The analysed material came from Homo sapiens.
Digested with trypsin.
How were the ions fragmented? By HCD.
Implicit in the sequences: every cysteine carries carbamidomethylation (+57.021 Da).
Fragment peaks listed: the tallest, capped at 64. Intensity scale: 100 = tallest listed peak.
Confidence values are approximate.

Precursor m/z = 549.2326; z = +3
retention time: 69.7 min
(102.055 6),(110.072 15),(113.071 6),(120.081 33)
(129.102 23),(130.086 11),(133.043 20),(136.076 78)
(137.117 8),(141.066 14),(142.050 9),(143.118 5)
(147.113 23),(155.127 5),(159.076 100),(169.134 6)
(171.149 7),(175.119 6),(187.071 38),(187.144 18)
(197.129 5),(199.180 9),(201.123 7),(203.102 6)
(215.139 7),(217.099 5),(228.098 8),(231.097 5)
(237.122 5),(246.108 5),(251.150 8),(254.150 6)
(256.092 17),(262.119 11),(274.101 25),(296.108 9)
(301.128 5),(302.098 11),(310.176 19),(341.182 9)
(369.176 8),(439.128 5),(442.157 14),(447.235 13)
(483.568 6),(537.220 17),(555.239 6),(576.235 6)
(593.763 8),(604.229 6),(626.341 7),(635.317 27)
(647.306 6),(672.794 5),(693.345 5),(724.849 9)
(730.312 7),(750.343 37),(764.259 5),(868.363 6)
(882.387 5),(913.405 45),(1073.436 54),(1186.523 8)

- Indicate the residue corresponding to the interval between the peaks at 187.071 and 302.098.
  Subtraction gives 115.027, which matches the residue mass of aspartate (D) (115.027).

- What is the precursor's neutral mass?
  1644.676 Da. Working: subtract the proton mass 1.00728 from the m/z, then multiply by 3.

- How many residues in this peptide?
  Peptide length = 14 residues.

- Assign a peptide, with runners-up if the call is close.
  N(deam)ADGTICYDSTHYK, 0.99

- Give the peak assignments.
  110.072 Imm-H, 129.102 y1-H2O, 130.086 y1-NH3, 133.043 Imm-C(cam), 136.076 Imm-Y, 147.113 y1, 159.076 a2, 187.071 b2, 187.144 internal-TI-CO, 197.129 internal-TI-H2O, 215.139 internal-TI, 274.101 a3, 301.128 internal-HY, 302.098 b3, 310.176 y2, 439.128 internal-CYD, 442.157 b5-H2O, 447.235 y3, 537.220 y8++, 555.239 b6-H2O, 593.763 y9++, 635.317 y5, 672.794 y11++, 730.312 y12++, 750.343 y6, 913.405 y7, 1073.436 y8, 1186.523 y9

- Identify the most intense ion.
  It is a2 at m/z 159.076: the first 2 residues (NA), charge 1+, minus CO.

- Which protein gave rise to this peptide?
  Aldo-keto reductase family 1 member A1 (AKR1A1, P14550), residues 128 to 141.